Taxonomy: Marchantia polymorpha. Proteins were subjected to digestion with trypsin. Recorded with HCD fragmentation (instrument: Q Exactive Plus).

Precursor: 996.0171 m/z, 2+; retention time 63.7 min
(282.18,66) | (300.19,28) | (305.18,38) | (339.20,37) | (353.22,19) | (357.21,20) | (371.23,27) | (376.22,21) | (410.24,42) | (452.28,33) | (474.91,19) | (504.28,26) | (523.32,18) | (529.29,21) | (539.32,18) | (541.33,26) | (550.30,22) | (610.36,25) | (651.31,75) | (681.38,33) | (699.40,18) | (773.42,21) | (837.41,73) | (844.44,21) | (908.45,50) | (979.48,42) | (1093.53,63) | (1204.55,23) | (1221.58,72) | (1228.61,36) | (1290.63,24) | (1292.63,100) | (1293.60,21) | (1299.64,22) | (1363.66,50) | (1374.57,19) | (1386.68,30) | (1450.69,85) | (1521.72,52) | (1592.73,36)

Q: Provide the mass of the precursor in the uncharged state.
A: Neutral mass: 1990.020 Da; formula: (m/z − 1.00728) × 2.

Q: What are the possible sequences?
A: LSVVAASAAQNAASVM(+15.99)QAGTK
Reliability: 98%
Other candidates: none

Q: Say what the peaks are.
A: 305.18 (y_3) | 376.22 (y_4) | 504.28 (y_5) | 651.31 (y_6) | 837.41 (y_8) | 908.45 (y_9) | 979.48 (y_10) | 1093.53 (y_11) | 1221.58 (y_12) | 1292.63 (y_13) | 1363.66 (y_14) | 1450.69 (y_15) | 1521.72 (y_16) | 1592.73 (y_17) | 300.19 (b_3) | 541.33 (b_6) | 699.40 (b_8) | 773.42 (y_8-CH4SO) | 844.44 (y_9-CH4SO) | 1204.55 (y_12-NH3) | 1228.61 (y_13-CH4SO) | 282.18 (b_3-H2O) | 452.28 (b_5-H2O) | 523.32 (b_6-H2O) | 610.36 (b_7-H2O) | 681.38 (b_8-H2O) | 357.21 (int. SVVA)

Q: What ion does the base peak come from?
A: At m/z 1292.63 the ion is y_13, which denotes the last 13 residues (AQNAASVMQAGTK), charge 1+.

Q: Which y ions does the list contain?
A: y3, y4, y5, y6, y8, y9, y10, y11, y12, y13, y14, y15, y16 and y17.

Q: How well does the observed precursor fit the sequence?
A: The calculated m/z is 996.0149, so the error is +2.2 ppm.

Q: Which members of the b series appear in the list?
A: b3, b6 and b8.